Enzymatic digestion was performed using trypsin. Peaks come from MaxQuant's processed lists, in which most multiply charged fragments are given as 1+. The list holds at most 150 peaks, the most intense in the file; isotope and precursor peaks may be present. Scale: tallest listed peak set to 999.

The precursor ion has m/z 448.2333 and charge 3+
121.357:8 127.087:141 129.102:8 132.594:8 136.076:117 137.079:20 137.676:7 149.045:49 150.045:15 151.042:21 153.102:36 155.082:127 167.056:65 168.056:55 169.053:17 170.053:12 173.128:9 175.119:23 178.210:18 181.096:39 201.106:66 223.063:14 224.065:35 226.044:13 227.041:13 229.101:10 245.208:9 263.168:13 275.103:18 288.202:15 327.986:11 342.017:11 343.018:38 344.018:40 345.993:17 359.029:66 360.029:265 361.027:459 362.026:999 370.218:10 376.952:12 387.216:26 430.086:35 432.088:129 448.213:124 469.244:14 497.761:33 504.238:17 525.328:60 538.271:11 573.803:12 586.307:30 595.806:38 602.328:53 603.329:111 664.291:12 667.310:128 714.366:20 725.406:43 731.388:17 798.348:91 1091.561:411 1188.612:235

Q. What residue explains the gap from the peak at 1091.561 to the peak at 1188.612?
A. Gap 97.051: proline (P), residue mass 97.053.

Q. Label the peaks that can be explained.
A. 175.119 = y1, 525.328 = y4, 263.168 = y4++, 725.406 = y6, 469.244 = y8++, 497.761 = y9++, 1091.561 = y10, 1188.612 = y11, 155.082 = b2, 586.307 = y11-NH3++, 127.087 = a2

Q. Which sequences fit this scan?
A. GPPPGPDAEPRPR 99%

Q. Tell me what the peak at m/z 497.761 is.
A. The peak at m/z 497.761 comes from y9++, that is, the last 9 residues (GPDAEPRPR), charge 2+.

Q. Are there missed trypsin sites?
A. It has none.

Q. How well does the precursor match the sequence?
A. Calculated m/z: 448.2336; error: -0.7 ppm.

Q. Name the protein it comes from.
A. Tuberin (LOC113508080, A0A7E5X383, Trichoplusia ni), residues 1226 to 1238.